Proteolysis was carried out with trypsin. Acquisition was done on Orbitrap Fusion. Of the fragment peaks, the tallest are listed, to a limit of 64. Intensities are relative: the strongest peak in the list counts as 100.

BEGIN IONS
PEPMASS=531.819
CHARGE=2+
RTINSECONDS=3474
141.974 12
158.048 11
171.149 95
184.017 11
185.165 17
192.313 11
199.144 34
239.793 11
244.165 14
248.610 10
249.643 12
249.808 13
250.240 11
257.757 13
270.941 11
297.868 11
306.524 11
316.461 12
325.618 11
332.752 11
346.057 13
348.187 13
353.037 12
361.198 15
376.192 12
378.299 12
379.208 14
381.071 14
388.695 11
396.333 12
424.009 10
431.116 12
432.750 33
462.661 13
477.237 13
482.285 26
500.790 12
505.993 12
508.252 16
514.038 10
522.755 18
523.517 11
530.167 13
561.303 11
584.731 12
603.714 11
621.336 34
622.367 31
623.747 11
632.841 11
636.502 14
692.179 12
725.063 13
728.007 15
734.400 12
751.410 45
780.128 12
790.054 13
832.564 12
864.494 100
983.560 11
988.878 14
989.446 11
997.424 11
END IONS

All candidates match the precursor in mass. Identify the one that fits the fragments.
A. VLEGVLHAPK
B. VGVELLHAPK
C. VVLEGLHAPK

C - VVLEGLHAPK. The b and y ion matches total 2 for A, 2 for B and 7 for C.

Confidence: firm, 99%
Annotated peaks: 244.165 -> y2 | 622.367 -> y6 | 751.410 -> y7 | 864.494 -> y8 | 432.750 -> y8++ | 482.285 -> y9++ | 199.144 -> b2 | 171.149 -> a2 | 379.208 -> internal GLHA